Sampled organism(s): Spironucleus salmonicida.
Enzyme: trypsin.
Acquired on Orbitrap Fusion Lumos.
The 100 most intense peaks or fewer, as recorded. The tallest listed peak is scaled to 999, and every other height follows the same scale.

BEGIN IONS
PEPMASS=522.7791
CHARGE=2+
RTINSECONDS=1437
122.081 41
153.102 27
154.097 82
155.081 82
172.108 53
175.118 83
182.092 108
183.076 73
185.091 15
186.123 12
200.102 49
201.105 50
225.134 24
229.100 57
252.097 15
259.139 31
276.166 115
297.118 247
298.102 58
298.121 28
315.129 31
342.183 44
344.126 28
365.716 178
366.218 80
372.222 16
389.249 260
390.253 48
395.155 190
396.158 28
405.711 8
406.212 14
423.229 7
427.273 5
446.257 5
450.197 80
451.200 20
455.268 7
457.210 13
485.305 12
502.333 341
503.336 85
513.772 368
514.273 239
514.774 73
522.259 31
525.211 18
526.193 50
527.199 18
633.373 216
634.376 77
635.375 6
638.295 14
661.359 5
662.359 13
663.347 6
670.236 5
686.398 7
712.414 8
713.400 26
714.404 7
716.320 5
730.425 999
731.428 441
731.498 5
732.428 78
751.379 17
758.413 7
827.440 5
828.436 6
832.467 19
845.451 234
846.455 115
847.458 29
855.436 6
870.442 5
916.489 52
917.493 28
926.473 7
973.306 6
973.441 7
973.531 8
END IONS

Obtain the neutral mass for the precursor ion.
1043.544 Da, where the mass equals 2 times (m/z − 1.00728).

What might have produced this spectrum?
QADPMLLTR (prob. 99%)

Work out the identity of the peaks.
* 172.108 = a2
* 175.118 = y1
* 182.092 = b2-H2O
* 183.076 = b2-NH3
* 200.102 = b2
* 201.105 = internal PM-CO
* 229.100 = internal PM
* 259.139 = y2-NH3
* 276.166 = y2
* 297.118 = b3-H2O
* 298.102 = b3-NH3
* 298.121 = b3-H2O M+1
* 315.129 = b3
* 342.183 = internal PML
* 344.126 = internal DPM
* 365.716 = y6^2+
* 366.218 = y6^2+ M+1
* 372.222 = y3-NH3
* 389.249 = y3
* 390.253 = y3 M+1
* 395.155 = b4-NH3
* 396.158 = b4-NH3 M+1
* 423.229 = y7^2+
* 455.268 = internal PMLL
* 457.210 = internal DPML
* 485.305 = y4-NH3
* 502.333 = y4
* 503.336 = y4 M+1
* 513.772 = parent-H2O^2+
* 514.273 = parent-H2O^2+ M+1
* 514.774 = parent-H2O^2+ M+2
* 525.211 = b5-H2O
* 526.193 = b5-NH3
* 527.199 = b5-NH3 M+1
* 633.373 = y5
* 634.376 = y5 M+1
* 635.375 = y5 M+2
* 638.295 = b6-H2O
* 712.414 = y6-H2O
* 713.400 = y6-NH3
* 714.404 = y6-NH3 M+1
* 730.425 = y6
* 731.428 = y6 M+1
* 732.428 = y6 M+2
* 751.379 = b7-H2O
* 827.440 = y7-H2O
* 845.451 = y7
* 846.455 = y7 M+1
* 847.458 = y7 M+2
* 870.442 = b8
* 916.489 = y8
* 917.493 = y8 M+1